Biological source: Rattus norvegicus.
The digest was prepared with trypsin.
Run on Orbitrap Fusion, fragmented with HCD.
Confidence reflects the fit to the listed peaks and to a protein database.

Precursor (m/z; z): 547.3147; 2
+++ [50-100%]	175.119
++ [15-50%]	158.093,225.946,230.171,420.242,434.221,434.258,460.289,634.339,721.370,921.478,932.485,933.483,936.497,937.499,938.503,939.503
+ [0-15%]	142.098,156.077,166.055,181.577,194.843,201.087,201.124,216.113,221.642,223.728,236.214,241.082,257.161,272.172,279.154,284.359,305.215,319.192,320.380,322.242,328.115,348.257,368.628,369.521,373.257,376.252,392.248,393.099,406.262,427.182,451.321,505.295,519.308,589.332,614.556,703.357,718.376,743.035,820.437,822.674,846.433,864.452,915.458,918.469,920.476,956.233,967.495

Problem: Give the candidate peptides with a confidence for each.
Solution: (tmtpro)-AEESVVR - 0.98

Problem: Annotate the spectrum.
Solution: 158.093 [y1-NH3+], 175.119 [y1+], 221.642 [y4-H2O++], 257.161 [y2-NH3+], 305.215 [tag ion], 348.257 [a1+], 373.257 [y3+], 376.252 [b1+], 460.289 [y4+], 505.295 [b2+], 589.332 [y5+], 634.339 [b3+], 703.357 [b4-H2O+], 718.376 [y6+], 721.370 [b4+], 820.437 [b5+]

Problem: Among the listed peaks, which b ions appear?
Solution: b1, b2, b3, b4 and b5.

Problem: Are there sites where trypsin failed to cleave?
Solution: No.

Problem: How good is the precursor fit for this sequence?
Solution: We calculate m/z 547.3123, so the error is +4.4 ppm.